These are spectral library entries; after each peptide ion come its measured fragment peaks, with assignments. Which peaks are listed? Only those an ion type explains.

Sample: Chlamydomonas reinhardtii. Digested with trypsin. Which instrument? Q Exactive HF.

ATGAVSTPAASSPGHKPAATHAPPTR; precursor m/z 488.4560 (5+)
110.07   2% "imm. H", 141.10   2% "internal-PA-28", 145.10   2% "a2", 169.10   3% "internal-PA", 173.09   2% "b2"
212.10   2% "b3-18", 230.11   4% "b3", 235.64   2% "y4^2", 240.14   2% "internal-PAA", 266.16   2% "internal-HK"
292.14   2% "internal-PGH", 301.15   4% "b4", 329.18   1% "internal-TGAV", 339.69   3% "y6^2", 373.22   3% "y3"
400.22   2% "b5", 420.24   6% "internal-PGHK", 453.25   2% "y4-17", 470.27   49% "y4", 479.93   10% "y14^3"
509.78   10% "y10^2", 541.31   25% "y5", 549.28   3% "internal-PAATHA", 570.29   3% "b7-18", 573.83   5% "y11^2"
585.31   5% "y18^3", 617.66   10% "y19^3", 660.35   2% "y6-18", 678.37   11% "y6", 719.39   27% "y14^2"
779.41   3% "y7", 806.42   8% "y16^2", 833.44   4% "y8-17", 841.94   9% "y17^2", 877.46   7% "y18^2"
1018.54   100% "y10"
Confidence: very high

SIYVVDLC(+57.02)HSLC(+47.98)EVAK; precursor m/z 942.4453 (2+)
129.10   7% "y1-18", 130.09   6% "y1-17", 136.08   19% "imm. Y", 147.11   16% "y1", 173.13   16% "a2"
201.12   24% "b2", 218.15   49% "y2", 235.14   13% "internal-YV-28", 263.14   12% "internal-YV", 298.10   2% "internal-C(+57.02)H"
314.17   2% "internal-VVD", 317.22   45% "y3", 338.18   2% "internal-HSL", 346.18   2% "b3-18", 364.19   70% "b3"
428.25   9% "y4-18", 435.26   8% "a4", 446.26   35% "y4", 463.26   28% "b4", 477.23   6% "internal-YVVD"
498.22   5% "internal-LC(+57.02)HS", 526.21   4% "internal-DLC(+57.02)H", 562.32   4% "b5", 597.26   18% "y5", 797.38   21% "y7"
934.43   32% "y8", 1087.52   70% "b9", 1156.54   26% "b10-18", 1174.56   45% "b10", 1207.54   32% "y10"
1269.62   54% "b11-18", 1287.64   100% "b11"
Confidence: high